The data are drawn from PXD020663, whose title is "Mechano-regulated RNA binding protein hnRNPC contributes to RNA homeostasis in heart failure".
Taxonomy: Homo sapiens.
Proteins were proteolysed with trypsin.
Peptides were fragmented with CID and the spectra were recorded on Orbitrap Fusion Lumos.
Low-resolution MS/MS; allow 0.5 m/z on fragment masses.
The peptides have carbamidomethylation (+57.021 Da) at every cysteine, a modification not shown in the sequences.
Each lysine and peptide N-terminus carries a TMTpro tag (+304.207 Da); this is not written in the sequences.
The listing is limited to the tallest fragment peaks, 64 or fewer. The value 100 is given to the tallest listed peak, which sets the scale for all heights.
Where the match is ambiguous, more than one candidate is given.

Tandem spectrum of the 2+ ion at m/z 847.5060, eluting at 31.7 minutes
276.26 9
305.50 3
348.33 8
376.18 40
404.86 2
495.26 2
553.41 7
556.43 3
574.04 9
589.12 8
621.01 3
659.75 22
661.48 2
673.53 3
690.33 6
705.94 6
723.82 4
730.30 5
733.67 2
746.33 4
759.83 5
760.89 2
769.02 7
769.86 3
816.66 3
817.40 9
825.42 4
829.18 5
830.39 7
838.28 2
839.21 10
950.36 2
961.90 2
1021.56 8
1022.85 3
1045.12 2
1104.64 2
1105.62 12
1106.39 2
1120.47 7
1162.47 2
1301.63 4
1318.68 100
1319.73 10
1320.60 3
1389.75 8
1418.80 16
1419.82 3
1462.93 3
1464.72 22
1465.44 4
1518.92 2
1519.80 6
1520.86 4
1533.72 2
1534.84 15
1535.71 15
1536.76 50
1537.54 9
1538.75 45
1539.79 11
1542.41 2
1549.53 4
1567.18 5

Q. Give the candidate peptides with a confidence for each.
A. APTVKPSETR
Confidence: high, 98%

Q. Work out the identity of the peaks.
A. y2 = 276.26, a1 = 348.33, b1 = 376.18, y5 = 589.12, y9++ = 659.75, parent-NH3++ = 839.21, y6 = 1021.56, b5 = 1105.62, y7 = 1120.47, y9-NH3 = 1301.63, y9 = 1318.68, y9 M+1 = 1319.73, b8 = 1418.80, b8 M+1 = 1419.82, b9 = 1519.80, b9 M+1 = 1520.86

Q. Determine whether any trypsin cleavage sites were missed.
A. None present.

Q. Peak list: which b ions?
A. b1, b5, b8 and b9.

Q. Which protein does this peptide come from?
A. Titin (TTN, Q8WZ42), residues 861 to 870.